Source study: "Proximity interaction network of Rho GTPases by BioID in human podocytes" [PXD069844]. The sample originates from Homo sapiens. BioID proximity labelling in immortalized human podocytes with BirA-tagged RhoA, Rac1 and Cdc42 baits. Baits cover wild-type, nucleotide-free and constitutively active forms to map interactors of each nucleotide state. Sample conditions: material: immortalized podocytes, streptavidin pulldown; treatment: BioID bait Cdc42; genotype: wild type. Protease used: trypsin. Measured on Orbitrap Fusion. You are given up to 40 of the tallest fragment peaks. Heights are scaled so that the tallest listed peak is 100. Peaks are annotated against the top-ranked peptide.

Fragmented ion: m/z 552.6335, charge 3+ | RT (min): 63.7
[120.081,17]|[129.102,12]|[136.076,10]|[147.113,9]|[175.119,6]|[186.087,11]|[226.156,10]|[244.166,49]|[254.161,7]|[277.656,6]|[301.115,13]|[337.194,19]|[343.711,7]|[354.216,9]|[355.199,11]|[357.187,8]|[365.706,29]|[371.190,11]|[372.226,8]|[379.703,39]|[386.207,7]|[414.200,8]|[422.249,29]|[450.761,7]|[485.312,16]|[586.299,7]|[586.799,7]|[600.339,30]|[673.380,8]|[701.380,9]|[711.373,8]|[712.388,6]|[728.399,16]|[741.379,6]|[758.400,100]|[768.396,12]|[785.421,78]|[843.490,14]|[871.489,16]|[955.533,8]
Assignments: y1 = 147.113, y2 = 244.166, y3 = 372.226, y4 = 485.312, y5 = 600.339, y6 = 728.399, y7 = 785.421, y9 = 955.533, b2 = 254.161, b4++ = 277.656, b5 = 701.380, b6 = 758.400, b6++ = 379.703, b7 = 871.489, b10++ = 586.299, y1-H2O = 129.102, y2-H2O = 226.156, y3-H2O = 354.216, y3-NH3 = 355.199, y6-NH3 = 711.373, y7-NH3 = 768.396, b3-H2O = 422.249, b6-NH3 = 741.379, b6-NH3++ = 371.190, a5 = 673.380, a7 = 843.490, int(GQ) = 186.087, int(GQD) = 301.115, int(IGQD) = 414.200, imm. F = 120.081, b10++ isotope = 586.799
Call: RPK[Carboxymethyl]NFGIGQDIQPK, 70%
Precursor neutral mass: 1654.879 Da